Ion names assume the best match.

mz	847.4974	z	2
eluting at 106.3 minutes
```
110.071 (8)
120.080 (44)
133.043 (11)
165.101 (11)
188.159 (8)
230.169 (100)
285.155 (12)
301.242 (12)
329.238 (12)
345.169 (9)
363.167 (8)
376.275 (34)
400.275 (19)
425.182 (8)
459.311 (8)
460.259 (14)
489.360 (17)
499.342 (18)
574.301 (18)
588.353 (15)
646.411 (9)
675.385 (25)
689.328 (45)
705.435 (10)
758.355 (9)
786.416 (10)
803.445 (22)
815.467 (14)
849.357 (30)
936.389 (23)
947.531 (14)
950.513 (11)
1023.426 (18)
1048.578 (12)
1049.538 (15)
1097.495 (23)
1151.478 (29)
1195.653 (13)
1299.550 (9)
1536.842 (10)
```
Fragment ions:
- y1 +K[TMT6plex], 376.275
- y2 +I, 489.360
- y4 +SE, 705.435
- y7 +GNA, 947.531
- y8 +T, 1048.578
- y9 +F, 1195.653
- b1 +[TMT6plex]-V, 329.238
- b2 +A, 400.275
- b3 +V, 499.342
- b4 +F, 646.411
- a1, 301.242
- imm. F, 120.080
- whole tag, 230.169
First choice: [TMT6plex]-VAVFTGNASEIK[TMT6plex] (99%)
Modified residues: a TMT 6/10/11-plex tag on the N-terminus and a TMT 6/10/11-plex tag on K12
Molecular formula: C71[13C]8H130N16[15N]2O22
Matched intensity: 43%
Cleavages seen: 8 of 11
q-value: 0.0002
Protein's organism: Felis catus

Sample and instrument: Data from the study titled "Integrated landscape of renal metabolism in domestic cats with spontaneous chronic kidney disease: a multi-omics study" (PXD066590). The sample derives from Felis catus. Recorded for this sample: material: kidney cortex. For digestion, trypsin was used. Mass spectrometer: Orbitrap Fusion Lumos.